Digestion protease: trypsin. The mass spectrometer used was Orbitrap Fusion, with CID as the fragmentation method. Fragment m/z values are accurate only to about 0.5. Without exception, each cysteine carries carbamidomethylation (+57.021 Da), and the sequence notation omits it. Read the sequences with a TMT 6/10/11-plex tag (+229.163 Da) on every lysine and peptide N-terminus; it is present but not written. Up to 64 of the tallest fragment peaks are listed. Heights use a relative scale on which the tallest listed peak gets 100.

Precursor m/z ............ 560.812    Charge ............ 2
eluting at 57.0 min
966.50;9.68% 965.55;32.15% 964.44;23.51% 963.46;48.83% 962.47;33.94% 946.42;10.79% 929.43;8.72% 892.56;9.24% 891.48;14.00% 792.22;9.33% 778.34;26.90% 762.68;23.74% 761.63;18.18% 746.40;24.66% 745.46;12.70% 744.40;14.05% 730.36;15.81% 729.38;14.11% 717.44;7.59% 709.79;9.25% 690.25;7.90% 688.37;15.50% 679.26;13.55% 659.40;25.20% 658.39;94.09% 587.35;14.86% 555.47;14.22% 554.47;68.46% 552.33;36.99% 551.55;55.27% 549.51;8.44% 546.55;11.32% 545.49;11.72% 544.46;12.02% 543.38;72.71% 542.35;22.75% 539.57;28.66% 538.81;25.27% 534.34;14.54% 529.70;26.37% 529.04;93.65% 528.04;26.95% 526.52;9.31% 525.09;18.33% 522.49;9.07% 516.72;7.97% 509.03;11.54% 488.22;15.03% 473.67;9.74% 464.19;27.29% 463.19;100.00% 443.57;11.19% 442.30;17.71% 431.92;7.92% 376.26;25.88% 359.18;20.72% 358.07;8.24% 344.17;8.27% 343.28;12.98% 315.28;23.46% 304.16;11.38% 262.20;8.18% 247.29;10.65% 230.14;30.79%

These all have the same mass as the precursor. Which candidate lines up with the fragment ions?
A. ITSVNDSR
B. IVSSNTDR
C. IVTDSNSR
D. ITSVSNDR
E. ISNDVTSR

C.

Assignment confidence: 99%
Labelled peaks:
262.20  y2
315.28  a1
343.28  b1
359.18  y3-17
376.26  y3
442.30  b2
463.19  y4
464.19  y4 13C
543.38  b3
544.46  b3 13C
551.55  precursor-18^2+
658.39  b4
659.40  b4 13C
679.26  y6
717.44  a5
778.34  y7
929.43  b7-17
946.42  b7